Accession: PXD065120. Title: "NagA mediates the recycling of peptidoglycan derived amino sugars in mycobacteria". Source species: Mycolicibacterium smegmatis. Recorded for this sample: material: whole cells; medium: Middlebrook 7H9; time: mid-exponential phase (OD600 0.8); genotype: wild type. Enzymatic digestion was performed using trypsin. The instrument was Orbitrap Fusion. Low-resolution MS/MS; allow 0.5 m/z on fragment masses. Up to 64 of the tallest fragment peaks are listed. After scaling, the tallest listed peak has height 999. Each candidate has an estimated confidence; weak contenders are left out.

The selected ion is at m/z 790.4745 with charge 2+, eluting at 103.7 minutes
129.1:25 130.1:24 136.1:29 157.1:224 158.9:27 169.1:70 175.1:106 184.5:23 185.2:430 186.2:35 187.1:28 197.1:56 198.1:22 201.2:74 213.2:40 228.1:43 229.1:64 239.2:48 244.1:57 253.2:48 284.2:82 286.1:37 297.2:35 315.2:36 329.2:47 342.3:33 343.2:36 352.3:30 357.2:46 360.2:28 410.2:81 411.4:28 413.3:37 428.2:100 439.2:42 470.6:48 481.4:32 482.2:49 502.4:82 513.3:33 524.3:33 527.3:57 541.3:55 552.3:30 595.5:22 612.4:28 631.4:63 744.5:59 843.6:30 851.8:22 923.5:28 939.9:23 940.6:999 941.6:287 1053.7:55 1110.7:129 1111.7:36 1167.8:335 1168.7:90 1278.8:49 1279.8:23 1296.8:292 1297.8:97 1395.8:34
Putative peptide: ALVEGGLPVIELTLR
Chance of being right: 0.99
Alternatives: none
PTMs: none
Calculated monoisotopic mass: 1578.9345 Da
Mass error: -0.0 ppm
Explained intensity: 68%
Cleavages seen: 11 of 14
Protein's organism: Mycolicibacterium smegmatis
Residues the ladder does not order: A1-L2, L12-L14
Marked peaks:
175.1: y1
502.4: y4
631.4: y5
744.5: y6
843.6: y7
940.6: y8
1053.7: y9
1110.7: y10
1167.8: y11
1296.8: y12
1395.8: y13
185.2: b2
284.2: b3
413.3: b4
527.3: b6
1278.8: y12-H2O
612.4: a7
157.1: a2 or y1-H2O
941.6: y8 isotope
1111.7: y10 isotope
1168.7: y11 isotope
1297.8: y12 isotope